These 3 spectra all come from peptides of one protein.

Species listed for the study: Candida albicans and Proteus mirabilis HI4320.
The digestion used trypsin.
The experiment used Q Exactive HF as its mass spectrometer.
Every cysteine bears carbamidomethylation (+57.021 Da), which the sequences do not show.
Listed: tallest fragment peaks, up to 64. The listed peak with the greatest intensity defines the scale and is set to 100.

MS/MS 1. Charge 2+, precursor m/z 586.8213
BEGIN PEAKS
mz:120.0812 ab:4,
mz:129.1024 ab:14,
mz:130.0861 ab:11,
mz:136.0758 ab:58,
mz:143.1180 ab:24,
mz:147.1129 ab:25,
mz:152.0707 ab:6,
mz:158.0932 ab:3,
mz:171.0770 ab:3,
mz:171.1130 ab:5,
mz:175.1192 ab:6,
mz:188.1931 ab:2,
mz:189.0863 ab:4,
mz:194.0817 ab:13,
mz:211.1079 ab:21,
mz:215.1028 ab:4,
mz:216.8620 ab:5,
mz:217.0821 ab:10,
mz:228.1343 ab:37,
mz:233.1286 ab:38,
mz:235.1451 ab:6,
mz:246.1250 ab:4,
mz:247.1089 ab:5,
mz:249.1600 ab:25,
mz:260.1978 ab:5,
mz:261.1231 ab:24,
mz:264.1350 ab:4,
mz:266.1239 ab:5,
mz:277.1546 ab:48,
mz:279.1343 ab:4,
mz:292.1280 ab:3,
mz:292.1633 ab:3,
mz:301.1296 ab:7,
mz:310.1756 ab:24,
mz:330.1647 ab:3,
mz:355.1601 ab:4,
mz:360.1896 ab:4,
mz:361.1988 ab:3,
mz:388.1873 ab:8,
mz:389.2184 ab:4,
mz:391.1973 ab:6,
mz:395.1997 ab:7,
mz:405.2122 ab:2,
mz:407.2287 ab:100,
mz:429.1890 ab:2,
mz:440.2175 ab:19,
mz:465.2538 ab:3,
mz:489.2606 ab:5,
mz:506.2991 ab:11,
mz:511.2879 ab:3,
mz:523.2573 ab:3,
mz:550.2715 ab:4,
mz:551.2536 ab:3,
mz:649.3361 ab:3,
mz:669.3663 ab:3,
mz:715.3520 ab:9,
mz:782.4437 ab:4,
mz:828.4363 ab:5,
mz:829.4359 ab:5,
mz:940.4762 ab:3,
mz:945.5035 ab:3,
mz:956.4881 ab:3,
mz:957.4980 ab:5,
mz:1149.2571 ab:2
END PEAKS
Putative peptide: VQYLYVPYK
Assignment confidence: 99%
Ion assignments:
ion	m/z
y3	407.2287
immonium Y	136.0758
int. YL	277.1546
int. PY-28	233.1286
b2	228.1343
y1	147.1129
int. YL-28	249.1600
int. PY	261.1231
y2	310.1756
b2-17	211.1079
int. YLY	440.2175
y1-18	129.1024
y1-17	130.0861
y4	506.2991
b3	391.1973
y3-18	389.2184
int. QY-28	264.1350
y6	782.4437
int. YVP	360.1896
int. QY	292.1280
y5	669.3663
y2-18	292.1633
b5-18	649.3361
y7	945.5035
int. YVPY	523.2573
int. QYL	405.2122

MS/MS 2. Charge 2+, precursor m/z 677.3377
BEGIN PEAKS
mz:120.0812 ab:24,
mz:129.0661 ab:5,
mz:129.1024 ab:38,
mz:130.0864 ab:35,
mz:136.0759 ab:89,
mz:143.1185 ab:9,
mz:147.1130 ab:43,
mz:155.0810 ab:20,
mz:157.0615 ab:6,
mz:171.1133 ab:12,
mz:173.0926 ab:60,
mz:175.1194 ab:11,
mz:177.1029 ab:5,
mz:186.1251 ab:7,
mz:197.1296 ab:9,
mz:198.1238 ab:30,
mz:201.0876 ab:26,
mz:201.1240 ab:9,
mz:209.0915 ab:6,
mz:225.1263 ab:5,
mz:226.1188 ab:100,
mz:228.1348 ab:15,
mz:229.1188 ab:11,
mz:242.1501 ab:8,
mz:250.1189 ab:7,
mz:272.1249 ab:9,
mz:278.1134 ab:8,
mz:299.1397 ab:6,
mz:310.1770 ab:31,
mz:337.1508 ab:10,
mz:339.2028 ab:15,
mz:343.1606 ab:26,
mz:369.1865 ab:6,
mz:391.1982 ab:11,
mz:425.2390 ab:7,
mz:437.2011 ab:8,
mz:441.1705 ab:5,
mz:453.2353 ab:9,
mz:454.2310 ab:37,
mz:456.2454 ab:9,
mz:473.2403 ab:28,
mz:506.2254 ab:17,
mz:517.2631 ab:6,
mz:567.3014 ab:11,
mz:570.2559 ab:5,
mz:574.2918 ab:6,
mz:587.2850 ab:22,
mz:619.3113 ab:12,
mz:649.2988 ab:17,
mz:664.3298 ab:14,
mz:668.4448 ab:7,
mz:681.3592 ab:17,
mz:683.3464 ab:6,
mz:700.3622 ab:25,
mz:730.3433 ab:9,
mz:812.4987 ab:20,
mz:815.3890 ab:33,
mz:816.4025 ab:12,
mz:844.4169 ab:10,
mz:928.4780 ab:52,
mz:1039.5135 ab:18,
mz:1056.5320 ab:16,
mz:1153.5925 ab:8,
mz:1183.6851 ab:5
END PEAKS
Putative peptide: AEPQLDLNYYK
Assignment confidence: 99%
Ion assignments:
ion	m/z
int. PQ	226.1188
immonium Y	136.0759
a2	173.0926
y7	928.4780
y1	147.1130
y1-18	129.1024
int. PQLD	454.2310
y1-17	130.0864
y6	815.3890
y2	310.1770
int. PQ-28	198.1238
y3	473.2403
b2	201.0876
int. DLN	343.1606
y5	700.3622
y4	587.2850
y8-17	1039.5135
int. DLNY	506.2254
int. PQLDLN	681.3592
y8	1056.5320
int. PQL	339.2028
int. LN	228.1348
int. LNY	391.1982
int. LD	229.1188
int. LDLN	456.2454
int. LD-28	201.1240
int. QL	242.1501
int. NY	278.1134
y9	1153.5925
int. NY-28	250.1189
y5-17	683.3464
y4-17	570.2559

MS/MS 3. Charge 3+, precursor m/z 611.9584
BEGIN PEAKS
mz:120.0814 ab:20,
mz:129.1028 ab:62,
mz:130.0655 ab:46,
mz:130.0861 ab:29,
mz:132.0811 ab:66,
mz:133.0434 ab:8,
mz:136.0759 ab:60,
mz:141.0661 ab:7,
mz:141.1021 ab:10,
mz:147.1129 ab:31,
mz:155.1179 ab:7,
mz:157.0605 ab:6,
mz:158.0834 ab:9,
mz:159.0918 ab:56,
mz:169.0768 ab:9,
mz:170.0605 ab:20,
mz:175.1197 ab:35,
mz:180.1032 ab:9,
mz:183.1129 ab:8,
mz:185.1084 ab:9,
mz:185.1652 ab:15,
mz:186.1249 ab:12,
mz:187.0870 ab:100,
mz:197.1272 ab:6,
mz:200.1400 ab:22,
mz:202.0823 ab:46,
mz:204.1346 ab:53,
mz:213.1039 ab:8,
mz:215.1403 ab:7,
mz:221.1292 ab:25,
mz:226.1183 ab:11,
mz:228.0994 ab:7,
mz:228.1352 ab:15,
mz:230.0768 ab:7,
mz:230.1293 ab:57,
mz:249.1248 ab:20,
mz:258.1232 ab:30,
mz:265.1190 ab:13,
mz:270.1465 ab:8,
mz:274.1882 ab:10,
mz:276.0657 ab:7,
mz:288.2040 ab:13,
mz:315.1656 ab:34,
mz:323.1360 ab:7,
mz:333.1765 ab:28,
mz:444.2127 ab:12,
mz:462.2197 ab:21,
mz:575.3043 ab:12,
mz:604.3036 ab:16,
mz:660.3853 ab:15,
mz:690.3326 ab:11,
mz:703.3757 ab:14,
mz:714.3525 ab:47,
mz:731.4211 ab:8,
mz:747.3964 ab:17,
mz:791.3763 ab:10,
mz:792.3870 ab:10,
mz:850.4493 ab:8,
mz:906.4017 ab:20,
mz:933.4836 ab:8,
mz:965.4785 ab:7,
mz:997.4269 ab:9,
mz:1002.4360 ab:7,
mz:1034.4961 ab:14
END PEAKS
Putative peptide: AWSNLNNKDTDIEEGK
Assignment confidence: 99%
Ion assignments:
ion	m/z
y1-18	129.1028
a2	230.1293
immonium W	159.0918
y2	204.1346
y3-18	315.1656
y1	147.1129
b2	258.1232
y1-17	130.0861
y3	333.1765
y4	462.2197
y8	906.4017
y9	1034.4961
y4-18	444.2127
y2-18	186.1249
y5	575.3043
y6	690.3326
y7	791.3763

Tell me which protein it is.
LPS-assembly protein LptD (imp, B4F2H9, Proteus mirabilis).

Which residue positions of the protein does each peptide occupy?
AWSNLNNKDTDIEEGK (120-135), AEPQLDLNYYK (393-403), VQYLYVPYK (514-522).

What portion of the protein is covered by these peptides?
covered=36; length=788 residues; coverage=5%